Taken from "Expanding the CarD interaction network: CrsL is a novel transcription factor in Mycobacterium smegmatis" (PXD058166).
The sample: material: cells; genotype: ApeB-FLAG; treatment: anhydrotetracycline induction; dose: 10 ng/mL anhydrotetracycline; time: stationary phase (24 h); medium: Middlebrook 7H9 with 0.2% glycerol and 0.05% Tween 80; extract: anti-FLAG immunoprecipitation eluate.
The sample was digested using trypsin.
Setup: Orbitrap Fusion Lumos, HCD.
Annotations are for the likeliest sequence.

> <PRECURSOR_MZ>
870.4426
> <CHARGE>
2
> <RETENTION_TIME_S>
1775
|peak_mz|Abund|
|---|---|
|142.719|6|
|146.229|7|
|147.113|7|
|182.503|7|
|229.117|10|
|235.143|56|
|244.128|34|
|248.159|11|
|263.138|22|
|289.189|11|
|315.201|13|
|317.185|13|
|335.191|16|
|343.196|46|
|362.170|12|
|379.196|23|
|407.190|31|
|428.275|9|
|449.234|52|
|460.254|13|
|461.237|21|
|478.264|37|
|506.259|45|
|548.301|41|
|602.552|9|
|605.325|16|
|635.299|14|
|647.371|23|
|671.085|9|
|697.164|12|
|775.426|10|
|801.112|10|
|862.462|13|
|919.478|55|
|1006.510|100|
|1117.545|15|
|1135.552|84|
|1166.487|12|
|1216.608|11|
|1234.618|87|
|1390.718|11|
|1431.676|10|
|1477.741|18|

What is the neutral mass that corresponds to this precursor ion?
The expression (m/z − 1.00728) × 2 evaluates to 1738.871 Da.

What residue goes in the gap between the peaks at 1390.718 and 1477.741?
gap=87.023; residue=serine (S); residue mass=87.032

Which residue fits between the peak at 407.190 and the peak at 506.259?
The two peaks differ by 99.069; this matches valine (V), residue mass 99.068.

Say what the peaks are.
147.113 (y1 +K); 248.159 (y2 +T); 335.191 (y3 +S); 449.234 (y4 +N); 548.301 (y5 +V); 647.371 (y6 +V); 775.426 (y7 +Q); 862.462 (y8 +S); 919.478 (y9 +G); 1006.510 (y10 +S); 1135.552 (y11 +E); 1234.618 (y12 +V); 1390.718 (y14 +GV); 1477.741 (y15 +S); 263.138 (b2 +VY); 407.190 (b4 +SG); 506.259 (b5 +V); 605.325 (b6 +V); 1117.545 (y11-18); 1216.608 (y12-18); 235.143 (a2); 379.196 (a4); 478.264 (a5); 229.117 (internal VE); 244.128 (internal SGV); 343.196 (internal SGVV)

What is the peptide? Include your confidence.
* VYSGVVESGSQVVNSTK (near certain)

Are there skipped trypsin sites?
Missed cleavages: none.

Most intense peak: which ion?
That's y10 at m/z 1006.510, in other words the last 10 residues (SGSQVVNSTK), charge 1+.

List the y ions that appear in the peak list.
y1, y2, y3, y4, y5, y6, y7, y8, y9, y10, y11, y12, y14 and y15.